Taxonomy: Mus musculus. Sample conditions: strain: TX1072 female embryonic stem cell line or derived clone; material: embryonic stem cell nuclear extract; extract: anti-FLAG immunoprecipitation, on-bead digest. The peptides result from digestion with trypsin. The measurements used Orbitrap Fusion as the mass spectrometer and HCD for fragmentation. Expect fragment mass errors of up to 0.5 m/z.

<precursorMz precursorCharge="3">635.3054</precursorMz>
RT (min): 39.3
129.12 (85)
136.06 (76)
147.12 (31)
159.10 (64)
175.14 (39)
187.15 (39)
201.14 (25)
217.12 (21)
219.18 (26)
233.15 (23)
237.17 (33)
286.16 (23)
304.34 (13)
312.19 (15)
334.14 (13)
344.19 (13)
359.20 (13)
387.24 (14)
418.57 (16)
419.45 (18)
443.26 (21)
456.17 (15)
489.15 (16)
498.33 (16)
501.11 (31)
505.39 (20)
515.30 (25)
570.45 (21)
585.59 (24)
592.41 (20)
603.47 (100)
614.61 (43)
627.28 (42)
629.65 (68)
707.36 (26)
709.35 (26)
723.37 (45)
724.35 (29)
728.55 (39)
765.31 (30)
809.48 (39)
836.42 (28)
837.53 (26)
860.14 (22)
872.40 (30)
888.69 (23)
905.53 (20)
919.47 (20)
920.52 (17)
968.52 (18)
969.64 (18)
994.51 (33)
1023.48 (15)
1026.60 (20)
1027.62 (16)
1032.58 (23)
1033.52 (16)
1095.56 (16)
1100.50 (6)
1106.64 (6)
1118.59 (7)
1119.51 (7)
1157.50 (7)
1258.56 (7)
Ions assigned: y1 at 147.12; y3 at 505.39; y5 at 723.37; y6 at 836.42; y8 at 994.51; y9 at 1095.56; y10 at 1258.56; y14 2+ at 860.14; y15 2+ at 888.69; b5 at 515.30; b8 2+ at 456.17; y1-H2O at 129.12; y2-NH3 at 286.16; y7-H2O at 919.47; y13 2+ or b7 at 809.48; Y immonium at 136.06
Proposed sequence: KGTDIMYTGTLDCW(+15.99)RK
Confidence: likely, 65%
Not ruled out: nothing close